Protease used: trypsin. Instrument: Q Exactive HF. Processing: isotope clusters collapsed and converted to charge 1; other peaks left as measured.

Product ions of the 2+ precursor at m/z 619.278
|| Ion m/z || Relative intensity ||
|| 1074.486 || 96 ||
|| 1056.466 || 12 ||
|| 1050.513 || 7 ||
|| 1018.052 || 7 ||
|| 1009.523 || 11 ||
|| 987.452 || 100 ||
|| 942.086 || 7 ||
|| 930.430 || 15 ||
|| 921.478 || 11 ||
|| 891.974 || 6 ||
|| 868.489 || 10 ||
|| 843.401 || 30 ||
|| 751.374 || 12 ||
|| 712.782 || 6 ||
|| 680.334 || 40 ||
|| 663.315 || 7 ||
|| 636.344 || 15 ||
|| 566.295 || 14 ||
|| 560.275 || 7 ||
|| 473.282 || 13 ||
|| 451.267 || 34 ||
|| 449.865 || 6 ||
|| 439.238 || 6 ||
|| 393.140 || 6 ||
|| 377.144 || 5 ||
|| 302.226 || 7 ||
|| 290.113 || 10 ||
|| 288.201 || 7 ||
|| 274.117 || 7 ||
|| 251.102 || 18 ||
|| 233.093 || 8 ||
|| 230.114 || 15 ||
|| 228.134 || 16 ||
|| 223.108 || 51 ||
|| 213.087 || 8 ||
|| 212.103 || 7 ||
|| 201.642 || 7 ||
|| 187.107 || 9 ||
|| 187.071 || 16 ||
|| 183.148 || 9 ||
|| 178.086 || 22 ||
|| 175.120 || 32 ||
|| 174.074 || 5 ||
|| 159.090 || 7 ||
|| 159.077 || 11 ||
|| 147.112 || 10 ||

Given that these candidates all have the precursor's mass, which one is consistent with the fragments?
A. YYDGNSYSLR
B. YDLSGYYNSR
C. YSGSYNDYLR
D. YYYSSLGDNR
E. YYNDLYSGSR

C, which is YSGSYNDYLR. A count of matched b and y ions gives 3 for A, 2 for B, 10 for C, 2 for D and 2 for E.

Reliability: very high, 99%
Annotated peaks: 175.120 [y1], 288.201 [y2], 451.267 [y3], 566.295 [y4], 680.334 [y5], 843.401 [y6], 930.430 [y7], 987.452 [y8], 1074.486 [y9], 251.102 [b2], 663.315 [y5-17], 1056.466 [y9-18], 233.093 [b2-18], 290.113 [b3-18], 377.144 [b4-18], 223.108 [a2], 393.140 [int(YND)]